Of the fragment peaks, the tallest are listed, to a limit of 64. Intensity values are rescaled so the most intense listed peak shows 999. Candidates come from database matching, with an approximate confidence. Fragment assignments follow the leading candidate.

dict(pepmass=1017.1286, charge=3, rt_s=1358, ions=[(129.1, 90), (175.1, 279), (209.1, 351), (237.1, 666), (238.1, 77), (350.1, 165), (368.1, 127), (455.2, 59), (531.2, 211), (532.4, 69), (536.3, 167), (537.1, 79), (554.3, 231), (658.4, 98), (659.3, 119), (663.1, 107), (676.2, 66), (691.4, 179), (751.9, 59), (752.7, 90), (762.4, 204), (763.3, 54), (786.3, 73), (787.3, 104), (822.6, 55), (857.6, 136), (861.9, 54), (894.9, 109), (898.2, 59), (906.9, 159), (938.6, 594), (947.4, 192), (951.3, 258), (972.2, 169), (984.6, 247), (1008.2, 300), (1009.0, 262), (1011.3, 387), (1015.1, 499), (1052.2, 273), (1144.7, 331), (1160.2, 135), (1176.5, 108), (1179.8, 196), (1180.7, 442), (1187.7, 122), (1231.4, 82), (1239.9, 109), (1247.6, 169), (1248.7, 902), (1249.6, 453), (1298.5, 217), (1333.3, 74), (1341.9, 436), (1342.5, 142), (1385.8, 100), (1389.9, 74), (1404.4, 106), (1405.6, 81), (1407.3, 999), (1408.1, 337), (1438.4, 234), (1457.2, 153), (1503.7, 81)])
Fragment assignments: 175.1: y1 +R, 676.2: y6, 947.4: y9 +AAE, 1405.6: y13, 1015.1: y19^2, 1144.7: y22^2 +SGD, 1179.8: y23^2 +A, 1248.7: y24^2 +H, 1341.9: y26^2 +SV, 894.9: y26^3, 1407.3: y27^2 +M, 938.6: y27^3, 237.1: b2 +HV, 368.1: b3 +M, 455.2: b4 +S, 554.3: b5 +V, 691.4: b6 +H, 762.4: b7 +A, 1052.2: b20^2, 1187.7: b23^2 +AAE, 1231.4: b24^2 +S, 1438.4: b28^2, 658.4: y6-H2O, 350.1: b3-H2O, 536.3: b5-H2O, 209.1: a2, 659.3: y6-NH3 or b13^2, 787.3: y7-H2O or y23^3, 1298.5: b13-H2O or y25^2, 1011.3: p-H2O^3, 763.3: b7 isotope
Leading candidate: HVMSVHASGDASHTARDEVDAAESTPTDR
Match probability: 99%
Mods: none | Chemical formula: C122H193N41O49S | Source protein: Band 4.1-like protein 3 (Epb41l3, Q9WV92) | Neutral mass: 3048.364 Da | Order taken from the database: H1-V2, S8-D10, A11-R16, D17-D20, A21-E23, T25-D28

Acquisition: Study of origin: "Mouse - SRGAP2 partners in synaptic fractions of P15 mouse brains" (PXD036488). Source species: Mus musculus. Recorded for this sample: strain: Swiss; material: brain synaptic membrane fraction; time: postnatal day 15; extract: co-immunoprecipitation, on-bead tryptic digest. The peptides come from proteins digested with trypsin. Spectra were acquired by HCD fragmentation; the instrument was Orbitrap Fusion. The fragment scans are low resolution (about ±0.5 m/z).